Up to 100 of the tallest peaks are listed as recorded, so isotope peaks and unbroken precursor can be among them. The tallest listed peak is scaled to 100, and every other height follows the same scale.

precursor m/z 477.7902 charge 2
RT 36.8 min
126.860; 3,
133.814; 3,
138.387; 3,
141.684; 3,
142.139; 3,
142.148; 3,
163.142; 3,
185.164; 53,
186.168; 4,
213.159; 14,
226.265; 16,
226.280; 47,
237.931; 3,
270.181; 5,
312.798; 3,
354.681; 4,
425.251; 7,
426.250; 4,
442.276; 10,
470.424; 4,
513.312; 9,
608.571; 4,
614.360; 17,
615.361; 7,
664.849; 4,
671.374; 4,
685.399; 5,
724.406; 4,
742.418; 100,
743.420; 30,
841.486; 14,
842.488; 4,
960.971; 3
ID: IVGATAPVRA
Probability: 99%
Close rivals: -
Formula: C42H75N13O12 | Monoisotopic mass: 953.5658 Da | Error: +0.0 ppm | Matched intensity: 69% | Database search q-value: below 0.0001 | From protein: pyruvate dehydrogenase (acetyl-transferring) (CHLRE_03g194200v5, A0A2K3DYL5) | Residues: 361-370 | Protein's organism: Chlamydomonas reinhardtii | Order not shown by the fragments: T5-A6, P7-A10
Fragment matches: 442.276 (y4) | 614.360 (y6) | 685.399 (y7) | 742.418 (y8) | 841.486 (y9) | 213.159 (b2) | 270.181 (b3) | 425.251 (y4-NH3) | 724.406 (y8-H2O) | 185.164 (a2) | 186.168 (a2 M+1) | 426.250 (y4-NH3 M+1) | 615.361 (y6 M+1) | 743.420 (y8 M+1) | 842.488 (y9 M+1)

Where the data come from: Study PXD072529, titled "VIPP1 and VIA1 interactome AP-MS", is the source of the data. Species listed for the study: Synechocystis sp. PCC 6803 and Chlamydomonas reinhardtii. Experimental condition: extract: co-immunoprecipitation eluate, in-gel trypsin digest. Proteolytic enzyme: trypsin. The data were collected using HCD fragmentation.